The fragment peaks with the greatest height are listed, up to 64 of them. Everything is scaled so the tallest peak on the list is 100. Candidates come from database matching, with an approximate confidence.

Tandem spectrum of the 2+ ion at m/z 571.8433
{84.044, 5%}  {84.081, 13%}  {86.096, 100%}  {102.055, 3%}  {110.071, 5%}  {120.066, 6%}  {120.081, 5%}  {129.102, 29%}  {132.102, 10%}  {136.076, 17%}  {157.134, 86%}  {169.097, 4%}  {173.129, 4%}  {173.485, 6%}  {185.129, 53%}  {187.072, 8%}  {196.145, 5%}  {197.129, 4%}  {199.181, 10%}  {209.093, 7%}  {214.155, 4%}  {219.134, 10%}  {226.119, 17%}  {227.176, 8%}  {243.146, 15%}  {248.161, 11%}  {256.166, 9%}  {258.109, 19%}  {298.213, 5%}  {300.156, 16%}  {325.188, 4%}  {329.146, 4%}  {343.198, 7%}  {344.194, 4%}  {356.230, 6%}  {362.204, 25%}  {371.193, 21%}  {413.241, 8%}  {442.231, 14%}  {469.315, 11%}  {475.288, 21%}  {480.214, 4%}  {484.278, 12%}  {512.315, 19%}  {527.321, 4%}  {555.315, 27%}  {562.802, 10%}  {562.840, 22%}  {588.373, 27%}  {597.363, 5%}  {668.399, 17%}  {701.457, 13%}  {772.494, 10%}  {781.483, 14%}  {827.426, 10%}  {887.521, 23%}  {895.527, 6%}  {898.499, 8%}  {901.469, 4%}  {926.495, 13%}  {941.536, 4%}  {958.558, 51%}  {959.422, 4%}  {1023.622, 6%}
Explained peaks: imm. L/I at 86.096, a2 at 157.134, b2 at 185.129, y9 at 958.558, b6 at 555.315, y5 at 588.373, y3 at 362.204, y8 at 887.521, p-H2O 2+ at 562.840, b4 at 371.193, y4 at 475.288, b10 2+ at 512.315, ADA internal at 258.109, b7 at 668.399, LAD internal at 300.156, NK internal at 243.146, b8 at 781.483, b5 at 442.231, imm. K-NH3 at 84.081, y6 at 701.457, LINK internal at 469.315, y2 at 248.161, y7 at 772.494, IL-CO internal at 199.181, b3 at 256.166, IL internal at 227.176, DAIL internal at 413.241, AD internal at 187.072, a4 at 343.198, INK internal at 356.230, y1 at 120.066, b9 at 895.527, b10 at 1023.622, AIL internal at 298.213, y10-H2O 2+ at 527.321, y9-NH3 at 941.536, y3-H2O at 344.194, y1-H2O at 102.055
Best hit: ALADAILINKT (prob. 0.99)
Elemental formula: C51H91N13O16
Mass error: +1.2 ppm
Bonds covered: 9 of 10
Measured neutral mass: 1141.672 Da

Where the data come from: The origin of the sample is Homo sapiens. Experimental condition: run type: fraction series; strain: SK-N-MC expressing HLA-A*02:01; material: cells; health: Ewing sarcoma; treatment: interferon gamma; dose: 100 IU/mL; time: 24 h; extract: HLA class I peptides (bb7.2 immunoprecipitation); fraction: 1. Prep note: protease digestion skipped. Acquisition: HCD on Orbitrap Fusion.